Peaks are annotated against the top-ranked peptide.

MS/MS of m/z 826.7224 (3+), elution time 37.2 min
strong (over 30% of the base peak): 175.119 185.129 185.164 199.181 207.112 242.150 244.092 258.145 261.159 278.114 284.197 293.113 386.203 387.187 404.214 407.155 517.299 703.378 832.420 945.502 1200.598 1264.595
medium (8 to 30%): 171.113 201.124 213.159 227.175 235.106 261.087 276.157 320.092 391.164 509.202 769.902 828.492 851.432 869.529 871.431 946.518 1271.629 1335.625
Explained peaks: 276.157 is y2 +EK, 404.214 is y3 +Q, 517.299 is y4 +I, 703.378 is y5 +W, 832.420 is y6 +E, 945.502 is y7 +L, 1264.595 is y10 +GDM[Oxidation], 1335.625 is y11 +A, 278.114 is b2 +YN, 407.155 is b3 +E, 851.432 is b7, 258.145 is y2-H2O, 386.203 is y3-H2O, 387.187 is y3-NH3, 1200.598 is y10-CH4SO, 1271.629 is y11-CH4SO, 261.087 is b2-NH3, 185.129 is int(LA), 199.181 is int(LL-CO), 207.112 is int(AY-CO), 227.175 is int(LL), 235.106 is int(AY), 242.150 is int(IQ), 244.092 is int(NE), 261.159 is int(FL), 293.113 is int(YE), 320.092 is int(GDM[Oxidation]), 391.164 is int(NEF)
Candidate sequences:
1. YNEFLLAYEAGDM[Oxidation]LEWIQEK: almost certain
PTMs: oxidation on M13; Calculated monoisotopic mass: 2477.1461 Da; Mass error: -0.3 ppm; Bond coverage: 11 of 19; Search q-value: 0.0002; From protein: Spectrin alpha chain, erythrocytic 1 (SPTA1, P02549); Taxon: Homo sapiens; Order not fixed by the main ion series: Y1-N2, F4-A7, Y8-E9, G11-M13, E19-K20

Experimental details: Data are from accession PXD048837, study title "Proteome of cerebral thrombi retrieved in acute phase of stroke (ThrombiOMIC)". The specimen is from Homo sapiens. Sample conditions: material: cerebral thrombus; clinical group: acute ischemic stroke with large vessel occlusion; treatment: mechanical thrombectomy; extract: gel portion 130-40 kDa, in-gel tryptic digest. Protease: trypsin. MS2 spectra: HCD, acquired on Q Exactive.